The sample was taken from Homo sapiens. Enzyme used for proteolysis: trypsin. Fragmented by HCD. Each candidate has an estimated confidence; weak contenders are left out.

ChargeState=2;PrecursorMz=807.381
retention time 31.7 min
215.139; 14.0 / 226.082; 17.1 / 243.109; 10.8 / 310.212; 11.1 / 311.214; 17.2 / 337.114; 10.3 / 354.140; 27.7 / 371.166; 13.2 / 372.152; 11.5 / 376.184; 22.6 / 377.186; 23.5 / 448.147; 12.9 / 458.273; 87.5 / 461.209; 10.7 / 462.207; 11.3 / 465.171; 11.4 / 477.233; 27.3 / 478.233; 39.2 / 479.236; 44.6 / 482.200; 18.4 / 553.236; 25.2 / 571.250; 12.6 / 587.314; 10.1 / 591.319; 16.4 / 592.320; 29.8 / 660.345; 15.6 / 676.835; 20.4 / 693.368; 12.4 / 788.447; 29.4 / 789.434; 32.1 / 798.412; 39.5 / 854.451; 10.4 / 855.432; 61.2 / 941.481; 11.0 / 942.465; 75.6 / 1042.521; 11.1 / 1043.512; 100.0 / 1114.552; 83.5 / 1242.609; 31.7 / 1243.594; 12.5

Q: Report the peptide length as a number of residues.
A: The peptide has 15 residues.

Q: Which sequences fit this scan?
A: ENQQATSGPNQ[+0.9840]PSVR (95%)

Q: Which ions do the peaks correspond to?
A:
458.27,y(4)
587.31,y(5)
798.41,y(7)
855.43,y(8)
942.47,y(9)
1043.51,y(10)
1114.55,y(11)
1242.61,y(12)
372.15,b(3)
571.25,b(5)
676.84,y(13)-H2O 2+
226.08,b(2)-H2O
354.14,b(3)-H2O
482.20,b(4)-H2O
553.24,b(5)-H2O
243.11,int NQ
371.17,int NQQ